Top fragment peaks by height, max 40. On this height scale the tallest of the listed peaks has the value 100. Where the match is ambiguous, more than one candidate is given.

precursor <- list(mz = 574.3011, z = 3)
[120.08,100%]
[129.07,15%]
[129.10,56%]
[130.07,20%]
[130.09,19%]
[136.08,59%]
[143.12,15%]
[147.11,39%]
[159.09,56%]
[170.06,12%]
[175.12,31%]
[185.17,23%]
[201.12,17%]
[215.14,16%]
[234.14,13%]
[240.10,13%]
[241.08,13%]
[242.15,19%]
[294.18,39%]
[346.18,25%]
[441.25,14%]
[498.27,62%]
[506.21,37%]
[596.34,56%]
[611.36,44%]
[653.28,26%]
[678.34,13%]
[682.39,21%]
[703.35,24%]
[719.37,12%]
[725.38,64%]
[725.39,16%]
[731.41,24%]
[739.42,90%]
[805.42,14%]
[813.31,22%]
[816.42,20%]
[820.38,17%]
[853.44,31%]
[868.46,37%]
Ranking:
#1 KPLEGAEQEGALGFFK (prob. 99%)
Mods: none | Bond coverage: 10 of 15 | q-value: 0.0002 | Protein match: Vacuolar protein sorting-associated protein (SMACR_09548, A0A8S8ZY54) | Location: 2954-2969 | Protein's organism: Sordaria macrospora
Fragment annotation:
y1: 147.11
y2: 294.18
y3: 441.25
y4: 498.27
y5: 611.36
y6: 682.39
y7: 739.42
y8: 868.46
b6: 596.34
b7: 725.38
b8: 853.44
y1-H2O: 129.10
y1-NH3: 130.09
internal GA: 129.07
internal GAL: 242.15
Imm-F: 120.08

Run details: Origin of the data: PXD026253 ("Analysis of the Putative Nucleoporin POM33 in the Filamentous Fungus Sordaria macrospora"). Taxonomy: Sordaria macrospora. Recorded for this sample: material: mycelium; medium: biomalt maize medium (BMM), liquid; time: 3 days growth; extract: anti-TagRFP-T pulldown, in-gel tryptic digest. The proteins underwent trypsin digestion. These spectra were measured on Q Exactive HF. Where isotope peaks gave a fragment's charge, it was converted to its singly charged m/z.